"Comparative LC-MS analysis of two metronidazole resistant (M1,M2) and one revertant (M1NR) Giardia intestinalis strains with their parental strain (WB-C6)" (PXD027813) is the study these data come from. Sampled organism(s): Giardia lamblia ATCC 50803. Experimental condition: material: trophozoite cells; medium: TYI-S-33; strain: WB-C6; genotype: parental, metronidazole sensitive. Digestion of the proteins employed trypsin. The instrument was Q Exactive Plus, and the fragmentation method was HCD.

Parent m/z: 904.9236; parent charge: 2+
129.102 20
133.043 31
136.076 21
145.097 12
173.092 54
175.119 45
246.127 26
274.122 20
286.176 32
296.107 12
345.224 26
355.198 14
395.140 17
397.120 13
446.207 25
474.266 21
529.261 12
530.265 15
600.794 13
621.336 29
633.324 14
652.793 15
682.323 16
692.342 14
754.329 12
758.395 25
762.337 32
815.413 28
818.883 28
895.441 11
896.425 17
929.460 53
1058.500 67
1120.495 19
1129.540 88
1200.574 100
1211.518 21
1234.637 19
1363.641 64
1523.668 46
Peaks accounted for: 175.12 [y1 +R], 345.22 [y3 +AV], 474.27 [y4 +E], 621.34 [y5 +F], 758.40 [y6 +H], 815.41 [y7 +G], 929.46 [y8 +N], 1058.50 [y9 +E], 1129.54 [y10 +A], 1200.57 [y11 +A], 600.79 [y11++], 1363.64 [y12 +Y], 682.32 [y12++], 1523.67 [y13 +C[Carbamidomethyl]], 762.34 [y13++], 818.88 [y14++ +L], 173.09 [b2 +TA], 286.18 [b3 +L], 446.21 [b4 +C[Carbamidomethyl]], 145.10 [a2], 246.13 [int LC[Carbamidomethyl]-CO], 274.12 [int LC[Carbamidomethyl]], 395.14 [int C[Carbamidomethyl]YA], 133.04 [imm C(cam)], 136.08 [imm Y]
Possible peptides:
* TALC[Carbamidomethyl]YAAENGHFEAVR: firm, 99%
Modifications: carbamidomethylation on C4 | Elemental formula: C78H117N23O25S | Bonds covered: 13 of 15 | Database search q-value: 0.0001 | Source protein: Ankyrin repeat protein 1 (GL50803_005188, A8B595) | Residues: 131-146